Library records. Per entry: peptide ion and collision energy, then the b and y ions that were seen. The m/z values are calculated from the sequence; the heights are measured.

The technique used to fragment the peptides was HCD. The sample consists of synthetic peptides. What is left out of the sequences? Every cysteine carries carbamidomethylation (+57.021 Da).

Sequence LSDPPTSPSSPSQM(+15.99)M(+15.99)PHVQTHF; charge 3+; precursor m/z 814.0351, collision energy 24
201.123 , 6 [b(2)]
303.145 , 3 [y(2)]
316.150 , 14 [b(3)]
404.193 , 3 [y(3)]
413.203 , 11 [b(4)]
510.256 , 2 [b(5)]
532.251 , 4 [y(4)]
611.304 , 5 [b(6)]
631.320 , 2 [y(5)]
698.336 , 33 [b(7)]
736.326 , 13 [y(12)^2]
779.842 , 7 [y(13)^2]
823.359 , 3 [y(14)^2]
865.432 , 6 [y(7)]
871.885 , 100 [y(15)^2]
915.401 , 24 [y(16)^2]
965.925 , 12 [y(17)^2]
969.452 , 3 [b(10)]
1014.451 , 49 [y(18)^2]
1062.978 , 38 [y(19)^2]
1069.480 , 2 [b(20)^2]
1120.491 , 6 [y(20)^2]

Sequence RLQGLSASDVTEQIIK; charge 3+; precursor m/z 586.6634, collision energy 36
147.113 , 23 [y(1)]
228.140 , 1 [b(4)^2]
260.197 , 20 [y(2)]
270.192 , 6 [b(2)]
328.198 , 10 [b(6)^2]
373.281 , 11 [y(3)]
398.251 , 15 [b(3)]
455.272 , 44 [b(4)]
501.340 , 13 [y(4)]
564.804 , 3 [b(11)^2]
568.357 , 45 [b(5)]
630.382 , 25 [y(5)]
655.389 , 43 [b(6)]
726.426 , 30 [b(7)]
731.430 , 72 [y(6)]
813.458 , 11 [b(8)]
830.498 , 21 [y(7)]
928.485 , 100 [b(9)]
945.525 , 13 [y(8)]
1027.553 , 7 [b(10)]
1032.557 , 10 [y(9)]
1103.594 , 1 [y(10)]
1190.626 , 1 [y(11)]
1257.643 , 1 [b(12)]
1385.702 , 2 [b(13)]

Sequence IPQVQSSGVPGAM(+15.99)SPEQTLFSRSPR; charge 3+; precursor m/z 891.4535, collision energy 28
175.119 , 14 [y(1)]
211.144 , 15 [b(2)]
339.203 , 14 [b(3)]
438.271 , 17 [b(4)]
566.330 , 10 [b(5)]
888.939 , 100 [y(16)^2]
966.983 , 20 [y(18)^2]
1010.499 , 16 [y(19)^2]
1054.016 , 38 [y(20)^2]
1118.045 , 42 [y(21)^2]
1167.579 , 34 [y(22)^2]
1231.608 , 20 [y(23)^2]

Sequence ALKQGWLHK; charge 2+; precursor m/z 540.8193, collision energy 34
147.113 , 92 [y(1)]
185.128 , 12 [b(2)]
284.172 , 100 [y(2)]
397.256 , 21 [y(3)]
399.237 , 7 [b(7)^2]
441.282 , 21 [b(4)]
448.759 , 77 [y(7)^2]
505.301 , 16 [y(8)^2]
583.335 , 10 [y(4)]
640.357 , 82 [y(5)]
684.383 , 10 [b(6)]
768.415 , 82 [y(6)]
797.467 , 11 [b(7)]
896.510 , 94 [y(7)]
934.526 , 10 [b(8)]

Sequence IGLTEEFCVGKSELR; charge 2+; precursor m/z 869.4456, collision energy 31
171.113 , 19 [b(2)]
175.119 , 27 [y(1)]
284.197 , 20 [b(3)]
288.203 , 46 [y(2)]
504.278 , 37 [y(4)]
632.373 , 25 [y(5)]
677.327 , 29 [y(11)^2]
689.394 , 92 [y(6)]
727.851 , 49 [y(12)^2]
784.393 , 23 [y(13)^2]
788.462 , 47 [y(7)]
812.904 , 65 [y(14)^2]
948.493 , 100 [y(8)]
1095.562 , 92 [y(9)]
1224.604 , 68 [y(10)]
1353.647 , 68 [y(11)]
1454.694 , 49 [y(12)]

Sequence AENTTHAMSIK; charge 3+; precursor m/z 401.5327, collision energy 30
147.113 , 100 [y(1)]
201.087 , 68 [b(2)]
260.197 , 13 [y(2)]
343.686 , 53 [y(6)^2]
347.229 , 33 [y(3)]
394.210 , 35 [y(7)^2]
444.734 , 23 [y(8)^2]
478.269 , 38 [y(4)]
501.755 , 50 [y(9)^2]
549.307 , 81 [y(5)]
654.284 , 8 [b(6)]
686.365 , 80 [y(6)]
787.413 , 58 [y(7)]
888.461 , 24 [y(8)]

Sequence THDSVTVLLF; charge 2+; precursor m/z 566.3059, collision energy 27
166.086 , 59 [y(1)]
239.114 , 2 [b(2)]
279.170 , 35 [y(2)]
370.682 , 13 [b(7)^2]
392.254 , 1 [y(3)]
427.224 , 19 [b(8)^2]
483.766 , 3 [b(9)^2]
540.241 , 6 [b(5)]
641.289 , 11 [b(6)]
740.357 , 76 [b(7)]
853.441 , 100 [b(8)]
966.525 , 34 [b(9)]